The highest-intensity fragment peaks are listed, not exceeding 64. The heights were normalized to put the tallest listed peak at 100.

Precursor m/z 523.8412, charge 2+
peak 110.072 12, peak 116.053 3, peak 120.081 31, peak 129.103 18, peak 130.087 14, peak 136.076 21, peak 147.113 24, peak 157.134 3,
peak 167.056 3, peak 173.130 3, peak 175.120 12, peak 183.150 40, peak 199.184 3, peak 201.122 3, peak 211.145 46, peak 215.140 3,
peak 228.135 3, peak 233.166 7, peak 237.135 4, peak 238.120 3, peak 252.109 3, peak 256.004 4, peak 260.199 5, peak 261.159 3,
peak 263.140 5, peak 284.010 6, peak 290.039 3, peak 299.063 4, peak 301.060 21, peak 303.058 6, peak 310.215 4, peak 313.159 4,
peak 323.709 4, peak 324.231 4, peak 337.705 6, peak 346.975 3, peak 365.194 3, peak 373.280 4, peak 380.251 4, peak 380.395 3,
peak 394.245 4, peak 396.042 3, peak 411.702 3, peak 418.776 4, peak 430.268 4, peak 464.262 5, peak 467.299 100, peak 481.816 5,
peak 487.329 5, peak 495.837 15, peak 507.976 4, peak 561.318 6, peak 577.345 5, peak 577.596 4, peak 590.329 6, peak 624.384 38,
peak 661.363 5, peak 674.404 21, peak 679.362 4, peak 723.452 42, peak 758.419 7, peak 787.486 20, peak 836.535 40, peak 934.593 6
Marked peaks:
110.07,Imm-H
129.10,y(1)-H2O
130.09,y(1)-NH3
147.11,y(1)
183.15,a(2)
211.15,b(2)
228.14,int. NI
237.14,int. VH
252.11,int. HN
260.20,y(2)
310.22,int. PLV
324.23,b(3)
337.71,b(6) 2+
365.19,int. HNI
373.28,y(3)
394.25,b(7) 2+
418.78,y(7) 2+
464.26,int. LVHN
467.30,y(8) 2+
487.33,y(4)
561.32,int. PLVHN
624.38,y(5)
674.40,b(6)
723.45,y(6)
787.49,b(7)
836.54,y(7)
Peptide call: LPLVHNIIK
Assignment confidence: almost certain, 99%
Modifications: none
Theoretical neutral mass: 1045.6648 Da
Precursor mass error: +2.9 ppm
Matched intensity: 67%
Protein match: Mediator of RNA polymerase II transcription subunit 9 (MED9, Q9NWA0)
Protein positions: 66-74

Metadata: Sampled organism(s): Homo sapiens. Fragmentation mode: HCD.